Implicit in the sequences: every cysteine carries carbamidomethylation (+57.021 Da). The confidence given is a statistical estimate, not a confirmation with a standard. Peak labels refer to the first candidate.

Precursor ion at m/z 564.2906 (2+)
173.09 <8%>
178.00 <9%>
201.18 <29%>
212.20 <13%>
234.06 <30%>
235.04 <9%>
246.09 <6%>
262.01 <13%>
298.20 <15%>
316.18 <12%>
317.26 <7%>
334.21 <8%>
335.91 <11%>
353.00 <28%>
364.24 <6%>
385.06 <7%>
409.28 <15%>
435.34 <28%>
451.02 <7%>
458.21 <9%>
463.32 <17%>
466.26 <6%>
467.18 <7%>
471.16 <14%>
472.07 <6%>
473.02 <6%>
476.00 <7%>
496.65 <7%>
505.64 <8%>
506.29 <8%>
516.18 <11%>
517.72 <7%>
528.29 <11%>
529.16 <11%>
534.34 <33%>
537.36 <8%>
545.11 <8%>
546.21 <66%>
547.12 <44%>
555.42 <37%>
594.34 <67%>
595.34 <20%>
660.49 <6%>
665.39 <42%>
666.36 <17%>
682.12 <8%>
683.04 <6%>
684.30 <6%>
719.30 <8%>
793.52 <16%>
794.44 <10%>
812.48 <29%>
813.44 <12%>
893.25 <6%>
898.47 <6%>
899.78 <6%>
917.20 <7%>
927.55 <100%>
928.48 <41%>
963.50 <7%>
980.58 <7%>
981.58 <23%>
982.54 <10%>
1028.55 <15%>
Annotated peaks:
173.09 a2
201.18 b2
246.09 y2
298.20 b3-H2O
316.18 b3
409.28 y3
435.34 a4
463.32 b4
534.34 b5
537.36 y4
555.42 p-H2O(2+)
594.34 y5
595.34 y5 isotope
665.39 y6
666.36 y6 isotope
719.30 b7
812.48 y7
813.44 y7 isotope
927.55 y8
928.48 y8 isotope
963.50 b9-H2O
981.58 b9
982.54 b9 isotope
1028.55 y9
Suggested sequence: VTDFAGQYVK [high]
PTMs: none | Elemental formula: C52H78N12O16 | Calculated mass: 1126.5659 Da | Precursor mass error: +0.7 ppm | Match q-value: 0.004 | From protein: Isoleucine--tRNA ligase, cytoplasmic (IARS1, P41252) | Location: 362-371 | Taxon: Homo sapiens | Specificity: one end was not made by the enzyme | Residues the ladder does not order: none

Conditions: The biological source of the sample is Homo sapiens. Recorded for this sample: strain: HEK293T; material: cells (anti-Flag affinity purification eluate); treatment: bait: Flag-tagged IARS1 construct; extract: anti-Flag immunoprecipitation, in-gel trypsin digest. Proteolysis: trypsin. Instrument of acquisition: Orbitrap Fusion Lumos. Fragments were measured at unit resolution, so match them within 0.5 m/z.